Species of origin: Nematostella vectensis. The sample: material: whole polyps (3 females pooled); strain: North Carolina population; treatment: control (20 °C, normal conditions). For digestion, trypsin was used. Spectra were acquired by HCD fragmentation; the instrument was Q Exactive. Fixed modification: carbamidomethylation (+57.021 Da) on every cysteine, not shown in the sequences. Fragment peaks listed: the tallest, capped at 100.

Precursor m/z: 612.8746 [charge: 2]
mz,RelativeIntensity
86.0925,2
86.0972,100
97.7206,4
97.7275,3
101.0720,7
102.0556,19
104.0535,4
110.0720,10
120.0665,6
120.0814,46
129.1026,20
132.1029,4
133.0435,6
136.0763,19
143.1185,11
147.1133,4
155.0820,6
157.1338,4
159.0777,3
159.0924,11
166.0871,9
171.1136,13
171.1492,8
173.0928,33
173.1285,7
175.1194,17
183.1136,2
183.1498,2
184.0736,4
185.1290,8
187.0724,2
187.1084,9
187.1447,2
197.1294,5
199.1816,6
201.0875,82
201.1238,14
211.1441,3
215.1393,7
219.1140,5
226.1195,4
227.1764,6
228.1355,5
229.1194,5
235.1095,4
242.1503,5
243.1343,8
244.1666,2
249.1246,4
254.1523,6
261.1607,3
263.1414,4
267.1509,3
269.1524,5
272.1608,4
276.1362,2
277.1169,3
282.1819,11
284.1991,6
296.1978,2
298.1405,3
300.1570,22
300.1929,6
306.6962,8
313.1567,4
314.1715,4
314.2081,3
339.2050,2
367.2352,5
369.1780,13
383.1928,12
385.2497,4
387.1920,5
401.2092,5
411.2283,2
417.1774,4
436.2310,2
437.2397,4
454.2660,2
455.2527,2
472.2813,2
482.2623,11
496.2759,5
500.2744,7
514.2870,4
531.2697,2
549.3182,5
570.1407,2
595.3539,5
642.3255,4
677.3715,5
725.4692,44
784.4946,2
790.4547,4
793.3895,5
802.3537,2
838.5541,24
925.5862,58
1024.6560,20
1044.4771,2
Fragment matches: 175.12 = y1 +R; 306.70 = y5++; 725.47 = y6 +L; 838.55 = y7 +L; 925.59 = y8 +S; 1024.66 = y9 +V; 201.09 = b2 +AE; 300.16 = b3 +V; 387.19 = b4 +S; 500.27 = b5 +L; 369.18 = b4-H2O; 482.26 = b5-H2O; 173.09 = a2; 272.16 = a3; 472.28 = a5; 173.13 = int SL-CO; 183.11 = int SL-H2O; 183.15 = int LP-CO; 187.11 = int VS; 199.18 = int LL-CO; 201.12 = int SL; 211.14 = int LP; 226.12 = int PQ; 227.18 = int LL; 229.12 = int EV; 242.15 = int QL; 282.18 = int VSL-H2O; 296.20 = int SLL-H2O; 300.19 = int VSL; 314.21 = int SLL; 339.21 = int LPQ; 86.10 = imm. L/I; 101.07 = imm. Q; 102.06 = imm. E
Sequence: AEVSLLPQLVR [0.99]
Modifications: none
Molecular formula: C55H97N15O16
Calculated mass: 1223.7238 Da
Bonds covered: 6 of 10
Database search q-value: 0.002
Organism: Nematostella vectensis
Precursor neutral mass: 1223.735 Da